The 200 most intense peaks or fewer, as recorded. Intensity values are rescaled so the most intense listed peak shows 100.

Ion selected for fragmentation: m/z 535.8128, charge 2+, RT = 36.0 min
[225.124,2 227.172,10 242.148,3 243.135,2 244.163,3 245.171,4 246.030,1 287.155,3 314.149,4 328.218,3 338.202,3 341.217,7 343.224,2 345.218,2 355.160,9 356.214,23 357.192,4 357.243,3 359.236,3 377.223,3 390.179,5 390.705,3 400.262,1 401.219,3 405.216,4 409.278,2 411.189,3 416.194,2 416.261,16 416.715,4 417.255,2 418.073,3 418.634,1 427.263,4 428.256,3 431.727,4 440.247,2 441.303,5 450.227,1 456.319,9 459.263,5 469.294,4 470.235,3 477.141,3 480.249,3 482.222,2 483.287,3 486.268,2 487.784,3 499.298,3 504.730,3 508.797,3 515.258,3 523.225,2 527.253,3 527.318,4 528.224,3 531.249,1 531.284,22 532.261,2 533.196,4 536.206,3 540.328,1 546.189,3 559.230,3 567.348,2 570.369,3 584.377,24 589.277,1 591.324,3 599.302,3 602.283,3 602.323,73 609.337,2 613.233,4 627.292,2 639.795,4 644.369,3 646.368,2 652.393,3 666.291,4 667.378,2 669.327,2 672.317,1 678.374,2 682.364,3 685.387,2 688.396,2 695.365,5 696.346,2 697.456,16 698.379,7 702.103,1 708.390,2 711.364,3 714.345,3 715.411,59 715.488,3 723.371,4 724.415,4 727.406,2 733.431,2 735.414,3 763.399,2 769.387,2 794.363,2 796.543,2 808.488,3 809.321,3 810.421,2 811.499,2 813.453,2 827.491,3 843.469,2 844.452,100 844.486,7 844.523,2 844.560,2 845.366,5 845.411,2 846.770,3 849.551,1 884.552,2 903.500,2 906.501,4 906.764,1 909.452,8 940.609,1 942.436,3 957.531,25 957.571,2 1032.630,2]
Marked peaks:
- b(2), 227.172
- a(3), 328.218
- b(3)-H2O, 338.202
- b(3), 356.214
- y(3), 359.236
- b(4), 427.263
- b(6), 599.302
- y(6), 644.369
- b(7)-NH3, 695.365
- y(7)-NH3, 698.379
- y(7), 715.411
- y(8), 844.452
- y(9), 957.531
Top candidate: LIEAGN[Deamidated]LLAR - fairly confident, 95%
PTMs: deamidation on N6
Calculated monoisotopic mass: 1069.6132 Da
Precursor error: -2.0 ppm
Matched intensity: 34%
Bonds covered: 6 of 9
Order not shown by the fragments: G5-N6, L8-R10

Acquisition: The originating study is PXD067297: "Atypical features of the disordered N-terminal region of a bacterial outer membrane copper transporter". The sample was obtained from Caulobacter vibrioides NA1000. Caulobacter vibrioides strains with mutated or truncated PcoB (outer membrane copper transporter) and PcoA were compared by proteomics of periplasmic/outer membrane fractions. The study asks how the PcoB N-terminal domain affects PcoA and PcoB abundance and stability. The sample: strain: NA1000; medium: PYE. The digestion used trypsin. Data were collected on timsTOF Pro.